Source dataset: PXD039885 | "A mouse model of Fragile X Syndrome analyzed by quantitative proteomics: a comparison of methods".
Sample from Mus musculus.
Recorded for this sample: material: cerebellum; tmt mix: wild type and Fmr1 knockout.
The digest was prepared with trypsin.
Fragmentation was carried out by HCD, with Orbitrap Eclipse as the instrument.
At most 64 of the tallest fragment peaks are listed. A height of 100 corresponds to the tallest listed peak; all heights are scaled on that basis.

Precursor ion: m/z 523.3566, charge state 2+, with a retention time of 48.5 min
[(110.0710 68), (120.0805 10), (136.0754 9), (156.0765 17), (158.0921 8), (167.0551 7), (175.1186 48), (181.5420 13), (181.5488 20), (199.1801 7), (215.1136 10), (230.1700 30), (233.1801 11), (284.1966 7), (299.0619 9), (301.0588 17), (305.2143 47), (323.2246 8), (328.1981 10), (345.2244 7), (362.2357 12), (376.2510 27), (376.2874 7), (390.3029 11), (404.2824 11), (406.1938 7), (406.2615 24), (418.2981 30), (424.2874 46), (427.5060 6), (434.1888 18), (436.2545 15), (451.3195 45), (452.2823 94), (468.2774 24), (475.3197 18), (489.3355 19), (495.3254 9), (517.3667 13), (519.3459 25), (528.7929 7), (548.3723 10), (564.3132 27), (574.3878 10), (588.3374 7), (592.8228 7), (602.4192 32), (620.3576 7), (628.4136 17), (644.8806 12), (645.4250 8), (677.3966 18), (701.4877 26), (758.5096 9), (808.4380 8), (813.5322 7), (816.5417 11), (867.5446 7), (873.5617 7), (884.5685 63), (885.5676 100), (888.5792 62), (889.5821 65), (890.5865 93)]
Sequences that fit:
- (+304.21)-IAIVLGR (0.98)
PTMs: a TMTpro tag on the N-terminus
Chemical formula: C42[13C]7H89N11[15N]2O11
Calculated monoisotopic mass: 1044.6980 Da
Cleavages seen: 5 of 6
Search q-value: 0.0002
Measured neutral mass: 1044.699 Da
Order taken from the database: L5-G6
Identified fragments:
y1-NH3	158.0921
y1	175.1186
y2-NH3	215.1136
intact tag	305.2143
y3-NH3	328.1981
y3	345.2244
a1	390.3029
b1	418.2981
b2	489.3355
b3	602.4192
y6	628.4136
b4	701.4877